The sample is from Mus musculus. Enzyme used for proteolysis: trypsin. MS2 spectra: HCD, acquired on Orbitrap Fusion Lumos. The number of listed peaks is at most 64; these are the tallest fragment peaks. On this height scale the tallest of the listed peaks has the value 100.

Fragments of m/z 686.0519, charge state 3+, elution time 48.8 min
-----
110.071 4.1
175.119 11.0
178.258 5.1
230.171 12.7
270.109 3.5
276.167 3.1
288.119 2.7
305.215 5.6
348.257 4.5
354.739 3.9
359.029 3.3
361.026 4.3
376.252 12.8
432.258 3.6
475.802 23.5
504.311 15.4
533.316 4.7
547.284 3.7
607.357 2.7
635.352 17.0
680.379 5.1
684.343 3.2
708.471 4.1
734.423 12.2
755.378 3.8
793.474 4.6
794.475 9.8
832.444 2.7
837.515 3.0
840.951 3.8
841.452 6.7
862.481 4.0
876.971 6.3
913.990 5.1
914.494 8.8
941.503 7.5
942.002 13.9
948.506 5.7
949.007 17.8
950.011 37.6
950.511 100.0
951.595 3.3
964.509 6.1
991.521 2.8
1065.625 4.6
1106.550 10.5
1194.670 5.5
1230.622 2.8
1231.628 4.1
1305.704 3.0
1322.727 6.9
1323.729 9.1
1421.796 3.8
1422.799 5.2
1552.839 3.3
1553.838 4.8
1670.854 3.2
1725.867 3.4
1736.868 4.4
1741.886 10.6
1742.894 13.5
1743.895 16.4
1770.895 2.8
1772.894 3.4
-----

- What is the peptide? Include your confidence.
  [TMTpro]-AQMVQEDLEK[TMTpro]TR (confidence 0.99)

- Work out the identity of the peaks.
  175.119 = y1; 276.167 = y2; 305.215 = intact tag; 348.257 = a1; 354.739 = y3++; 376.252 = b1; 475.802 = y5++; 504.311 = b2; 533.316 = y6++; 607.357 = a3; 635.352 = b3; 680.379 = p-NH3+++; 708.471 = y3; 734.423 = b4; 832.444 = y11-NH3++; 837.515 = y4; 840.951 = y11++; 841.452 = y11++ isotope; 862.481 = b5; 991.521 = b6; 1065.625 = y6; 1106.550 = b7; 1194.670 = y7; 1305.704 = y8-NH3; 1322.727 = y8; 1323.729 = y8 isotope; 1421.796 = y9; 1422.799 = y9 isotope; 1552.839 = y10; 1553.838 = y10 isotope